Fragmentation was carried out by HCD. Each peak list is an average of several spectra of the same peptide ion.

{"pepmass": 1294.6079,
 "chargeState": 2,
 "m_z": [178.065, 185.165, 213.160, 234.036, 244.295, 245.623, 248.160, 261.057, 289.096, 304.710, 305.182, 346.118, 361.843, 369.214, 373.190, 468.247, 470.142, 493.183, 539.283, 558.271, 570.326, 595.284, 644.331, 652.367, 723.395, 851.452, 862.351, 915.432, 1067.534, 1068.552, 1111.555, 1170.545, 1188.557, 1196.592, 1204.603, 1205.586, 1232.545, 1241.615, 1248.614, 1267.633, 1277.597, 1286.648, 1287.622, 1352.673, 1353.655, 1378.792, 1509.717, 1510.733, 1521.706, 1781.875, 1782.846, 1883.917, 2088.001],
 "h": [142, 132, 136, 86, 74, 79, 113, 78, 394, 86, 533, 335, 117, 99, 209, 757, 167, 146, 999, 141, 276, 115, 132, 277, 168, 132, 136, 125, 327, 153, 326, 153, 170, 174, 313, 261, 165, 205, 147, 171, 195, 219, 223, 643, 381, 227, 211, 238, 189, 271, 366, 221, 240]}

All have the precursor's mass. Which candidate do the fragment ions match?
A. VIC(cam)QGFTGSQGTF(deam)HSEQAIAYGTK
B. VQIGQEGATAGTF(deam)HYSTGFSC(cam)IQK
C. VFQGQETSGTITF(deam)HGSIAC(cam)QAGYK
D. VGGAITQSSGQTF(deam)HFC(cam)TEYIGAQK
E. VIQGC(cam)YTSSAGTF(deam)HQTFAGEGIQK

The answer is A. b and y ion matches: 19 for A, 0 for B, 1 for C, 1 for D and 4 for E.

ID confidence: 0.99
What each peak is:
  185.165 a2
  213.160 b2
  248.160 y2
  289.096 int(C(cam)Q)
  305.182 y3
  346.118 int(C(cam)QG)
  373.190 b3
  468.247 y4
  493.183 int(C(cam)QGF)
  539.283 y5
  558.271 b5
  652.367 y6
  723.395 y7
  851.452 y8
  1067.534 y10
  1068.552 y10 M+1
  1188.557 y22++
  1204.603 y11
  1352.673 y12
  1353.655 y12 M+1
  1510.733 y14
  1521.706 b14
  1782.846 y17
  1883.917 y18
  2088.001 y20